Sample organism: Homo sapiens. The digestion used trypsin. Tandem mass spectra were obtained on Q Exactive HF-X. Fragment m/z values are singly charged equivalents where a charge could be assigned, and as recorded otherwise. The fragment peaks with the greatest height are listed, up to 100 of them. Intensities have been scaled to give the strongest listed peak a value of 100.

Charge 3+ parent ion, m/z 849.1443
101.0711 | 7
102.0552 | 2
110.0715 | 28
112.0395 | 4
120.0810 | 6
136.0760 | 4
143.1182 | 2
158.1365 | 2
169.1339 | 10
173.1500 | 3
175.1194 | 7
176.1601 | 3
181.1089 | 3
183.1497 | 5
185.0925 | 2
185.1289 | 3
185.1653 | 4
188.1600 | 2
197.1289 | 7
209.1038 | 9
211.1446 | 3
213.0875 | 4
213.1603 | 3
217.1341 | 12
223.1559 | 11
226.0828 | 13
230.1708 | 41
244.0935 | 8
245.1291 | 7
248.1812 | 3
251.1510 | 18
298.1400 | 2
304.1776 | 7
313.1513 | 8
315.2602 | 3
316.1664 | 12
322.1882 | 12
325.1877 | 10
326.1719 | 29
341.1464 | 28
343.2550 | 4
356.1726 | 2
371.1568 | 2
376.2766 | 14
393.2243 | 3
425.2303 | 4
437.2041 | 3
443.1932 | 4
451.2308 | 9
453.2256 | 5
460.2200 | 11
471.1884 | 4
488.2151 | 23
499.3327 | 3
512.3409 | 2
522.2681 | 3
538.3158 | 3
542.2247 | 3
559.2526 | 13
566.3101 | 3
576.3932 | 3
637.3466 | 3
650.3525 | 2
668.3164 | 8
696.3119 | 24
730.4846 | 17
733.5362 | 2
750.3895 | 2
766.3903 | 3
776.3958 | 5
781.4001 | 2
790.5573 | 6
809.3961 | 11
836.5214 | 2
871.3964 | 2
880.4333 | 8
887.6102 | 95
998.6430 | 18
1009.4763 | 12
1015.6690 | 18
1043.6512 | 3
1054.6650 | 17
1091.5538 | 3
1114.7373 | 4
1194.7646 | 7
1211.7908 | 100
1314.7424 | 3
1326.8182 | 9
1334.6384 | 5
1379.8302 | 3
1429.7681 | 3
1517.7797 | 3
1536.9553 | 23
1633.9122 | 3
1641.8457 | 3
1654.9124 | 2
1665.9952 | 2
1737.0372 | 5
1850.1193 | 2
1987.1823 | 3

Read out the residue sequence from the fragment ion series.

A precursor at m/z 849.1443 with charge 3+ means a neutral mass of 2544.411 Da.

y series from the C-terminal end, starting value H2O + H+ (19.018):
y1 376.2766: +357.2588 = K(+229.16)
y2 733.5362: +357.2596 = K(+229.16)
y3 790.5573: +57.0211 = G
y4 887.6102: +97.0529 = P
y5 1015.6690: +128.0588 = Q
y6 1114.7373: +99.0683 = V
y7 1211.7908: +97.0535 = P
y8 1326.8182: +115.0274 = D
y10 1536.9553: +210.1371 = maybe L/I + P; order not shown
y11 1665.9952: +129.0399 = E
y12 1737.0372: +71.0420 = A
y13 1850.1193: +113.0821 = L/I
y14 1987.1823: +137.0630 = H
Between the last y ion and the whole peptide (MH+): 558.24 = an open gap

With a proton (1.007) as the starting point, the b ladder from the N-terminus reads:
b2 244.0935: +243.0862 = maybe D + Q, or E + N, or G + W; order not shown
b3 341.1464: +97.0529 = P
b4 488.2151: +147.0687 = F
b5 559.2526: +71.0375 = A
b6 696.3119: +137.0593 = H
b7 809.3961: +113.0842 = L/I
b8 880.4333: +71.0372 = A
b9 1009.4763: +129.0430 = E
b(n) 1334.6384: +325.1621 = an open gap

These steps get as far as [243.0862]PFAHLAE[210.1371]DPVQPGK(tmt)K(tmt), leaving the gaps open. Mass does not tell L from I, so L stands for either.

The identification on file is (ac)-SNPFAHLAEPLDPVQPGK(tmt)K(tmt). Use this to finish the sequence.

(ac)-SN accounts for the 243.0862 gap (calc. 243.086).
PL accounts for the 210.1371 gap (calc. 210.137).
Whole peptide: calculated 2544.411 Da, measured 2544.411.

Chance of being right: 0.99
Matched peaks: 101.0711 imm(Q), 102.0552 a1, 110.0715 imm(H), 120.0810 imm(F), 169.1339 internal PV-CO, 181.1089 internal AH-CO, 183.1497 internal PL-CO, 185.0925 internal DP-CO, 185.1289 internal LA, 197.1289 internal PV, 209.1038 internal AH, 211.1446 internal PL, 213.0875 internal DP, 217.1341 internal PF-CO, 223.1559 internal HL-CO, 226.0828 b2-H2O, 230.1708 tag ion, 244.0935 b2, 245.1291 internal PF, 251.1510 internal HL, 298.1400 internal AEP, 313.1513 a3, 316.1664 internal PFA, 322.1882 internal AHL, 325.1877 internal PVQ, 326.1719 internal PLD, 341.1464 b3, 356.1726 internal FAH, 376.2766 y1, 393.2243 internal AHLA, 451.2308 internal HLAE, 453.2256 internal PFAH, 460.2200 a4, 471.1884 b4-NH3, 488.2151 b4, 512.3409 internal PGK(tmt), 542.2247 b5-NH3, 559.2526 b5, 566.3101 internal PFAHL, 637.3466 internal PFAHLA, 650.3525 internal PLDPVQ, 668.3164 a6, 696.3119 b6, 733.5362 y2, 781.4001 a7, 790.5573 y3, 809.3961 b7, 836.5214 internal PVQPGK(tmt), 880.4333 b8, 887.6102 y4, 998.6430 y5-NH3, 1009.4763 b9, 1015.6690 y5, 1114.7373 y6, 1194.7646 y7-NH3, 1211.7908 y7, 1326.8182 y8, 1334.6384 b12, 1536.9553 y10, 1665.9952 y11, 1737.0372 y12, 1850.1193 y13, 1987.1823 y14